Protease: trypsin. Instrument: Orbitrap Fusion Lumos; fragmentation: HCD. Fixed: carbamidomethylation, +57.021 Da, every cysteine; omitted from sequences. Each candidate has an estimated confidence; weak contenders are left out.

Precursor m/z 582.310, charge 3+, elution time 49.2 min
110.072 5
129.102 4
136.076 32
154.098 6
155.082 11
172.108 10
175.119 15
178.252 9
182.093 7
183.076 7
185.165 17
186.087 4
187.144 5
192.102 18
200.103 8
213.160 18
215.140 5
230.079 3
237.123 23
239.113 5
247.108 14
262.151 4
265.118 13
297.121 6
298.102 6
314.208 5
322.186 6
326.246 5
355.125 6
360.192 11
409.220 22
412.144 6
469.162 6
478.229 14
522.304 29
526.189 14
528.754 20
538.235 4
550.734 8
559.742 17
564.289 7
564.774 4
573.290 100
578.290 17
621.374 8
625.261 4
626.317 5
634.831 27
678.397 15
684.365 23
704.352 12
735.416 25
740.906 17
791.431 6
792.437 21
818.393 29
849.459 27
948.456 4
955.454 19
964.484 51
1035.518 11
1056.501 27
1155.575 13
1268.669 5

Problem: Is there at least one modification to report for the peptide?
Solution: None.

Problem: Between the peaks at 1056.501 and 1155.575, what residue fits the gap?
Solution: It works out to 99.074, which fits valine (V) (residue mass 99.068).

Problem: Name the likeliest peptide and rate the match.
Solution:
* YTIVIVTHNMQQAAR	99%

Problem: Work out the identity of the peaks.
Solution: 110.072 [imm H], 136.076 [imm Y], 175.119 [y1], 237.123 [a2], 247.108 [b2-H2O], 265.118 [b2], 314.208 [internal-TIV], 326.246 [internal-IVI], 360.192 [b3-H2O], 478.229 [y8++], 528.754 [y9++], 578.290 [y10++], 626.317 [y11-NH3++], 634.831 [y11++], 684.365 [y12++], 704.352 [y6], 740.906 [y13++], 791.431 [y14++], 818.393 [y7], 955.454 [y8], 1056.501 [y9], 1155.575 [y10]
Probable co-eluting peptide: QADGGGGVLSFR, charge 2, m/z 582.29; its peaks: 200.103 [b2], 322.186 [y2], 409.220 [y3], 522.304 [y4], 621.374 [y5], 678.397 [y6], 735.416 [y7], 792.437 [y8], 849.459 [y9], 964.484 [y10], 1035.518 [y11]